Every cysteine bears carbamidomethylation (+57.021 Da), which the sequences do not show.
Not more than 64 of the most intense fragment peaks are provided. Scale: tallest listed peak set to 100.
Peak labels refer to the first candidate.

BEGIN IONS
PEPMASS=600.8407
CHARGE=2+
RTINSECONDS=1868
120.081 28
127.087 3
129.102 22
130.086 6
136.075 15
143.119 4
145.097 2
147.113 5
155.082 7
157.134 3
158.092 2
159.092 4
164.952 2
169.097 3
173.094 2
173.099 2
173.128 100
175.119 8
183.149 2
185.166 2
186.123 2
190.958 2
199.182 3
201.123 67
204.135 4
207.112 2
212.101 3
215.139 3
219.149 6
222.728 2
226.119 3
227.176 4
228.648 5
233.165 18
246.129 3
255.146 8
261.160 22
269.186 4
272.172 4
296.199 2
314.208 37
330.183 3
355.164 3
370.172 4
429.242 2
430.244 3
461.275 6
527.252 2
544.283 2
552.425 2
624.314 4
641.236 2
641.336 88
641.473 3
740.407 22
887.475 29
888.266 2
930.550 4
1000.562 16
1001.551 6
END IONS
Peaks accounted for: y1 at 175.12 | y2 at 272.17 | y4 at 430.24 | y5 at 544.28 | y6 at 641.34 | y7 at 740.41 | y8 at 887.48 | y9 at 1000.56 | b2 at 201.12 | b3 at 314.21 | b4 at 461.28 | y1-NH3 at 158.09 | y2-NH3 at 255.15 | y5-NH3 at 527.25 | y6-NH3 at 624.31 | b3-H2O at 296.20 | a2 at 173.13 | internal-AP at 169.10 | internal-IL-CO at 199.18 | internal-PN at 212.10 | internal-IL at 227.18 | internal-LF-CO at 233.17 | internal-LF at 261.16 | internal-PNSA at 370.17 | imm(F) at 120.08
ID: SILFVPNSAPR [confident]
Elemental formula: C55H89N15O15; Calculated monoisotopic mass: 1199.6663 Da; Mass error: +0.5 ppm; Cleavages seen: 8 of 10; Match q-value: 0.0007; Precursor neutral mass: 1199.667 Da; Residues the ladder does not order: S1-I2, S8-A9

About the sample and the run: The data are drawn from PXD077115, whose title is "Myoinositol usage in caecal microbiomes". Species: Gallus gallus. The sample: material: enrichment culture cell pellet from caecal digesta; treatment: 13C-labelled myo-inositol, 1 mM; dose: 1 mM; time: 8 hour incubation; medium: anaerobic minimal medium, 39 °C. Protease: trypsin. The instrument in this experiment was Q Exactive HF; ions were fragmented by HCD.